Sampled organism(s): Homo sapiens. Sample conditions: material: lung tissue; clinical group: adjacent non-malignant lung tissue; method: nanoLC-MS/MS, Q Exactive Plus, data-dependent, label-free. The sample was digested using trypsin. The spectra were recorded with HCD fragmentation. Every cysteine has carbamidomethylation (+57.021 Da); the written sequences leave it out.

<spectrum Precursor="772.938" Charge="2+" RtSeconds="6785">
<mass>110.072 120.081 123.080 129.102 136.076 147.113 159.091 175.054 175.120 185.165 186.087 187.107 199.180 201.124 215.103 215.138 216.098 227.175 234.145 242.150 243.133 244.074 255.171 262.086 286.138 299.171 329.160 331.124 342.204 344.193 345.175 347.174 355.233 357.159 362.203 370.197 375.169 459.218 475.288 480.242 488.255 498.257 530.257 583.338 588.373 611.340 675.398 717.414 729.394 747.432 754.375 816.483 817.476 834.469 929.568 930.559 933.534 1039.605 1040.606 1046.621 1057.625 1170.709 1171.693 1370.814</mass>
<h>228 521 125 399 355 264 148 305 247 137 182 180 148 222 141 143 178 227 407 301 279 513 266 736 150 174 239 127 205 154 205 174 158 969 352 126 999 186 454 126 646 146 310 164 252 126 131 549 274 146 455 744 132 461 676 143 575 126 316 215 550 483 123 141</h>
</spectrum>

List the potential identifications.
[Carbamyl]-MSLLQLVEILQSK
Est. probability: 99%
Not ruled out: none

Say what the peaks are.
y1 at 147.113, y2 at 234.145, y3 at 362.203, y4 at 475.288, y5 at 588.373, y6 at 717.414, y7 at 816.483, y8 at 929.568, y9 at 1057.625, y10 at 1170.709, y12 at 1370.814, b1 at 175.054, b2 at 262.086, b3 at 375.169, b4 at 488.255, b6 at 729.394, y1-18 at 129.102, y3-18 at 344.193, y3-17 at 345.175, y9-17 at 1040.606, b2-18 at 244.074, b3-18 at 357.159, a3 at 347.174, internal LL-28 at 199.180, internal SL at 201.124, internal EI-28 at 215.138, internal QS at 216.098, internal LL at 227.175, internal LQ at 242.150, internal EI at 243.133, internal LVE at 342.204, internal LLQ at 355.233

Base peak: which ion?
m/z 375.169, ion b3, the first 3 residues (MSL), charge 1+.

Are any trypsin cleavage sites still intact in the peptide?
Zero.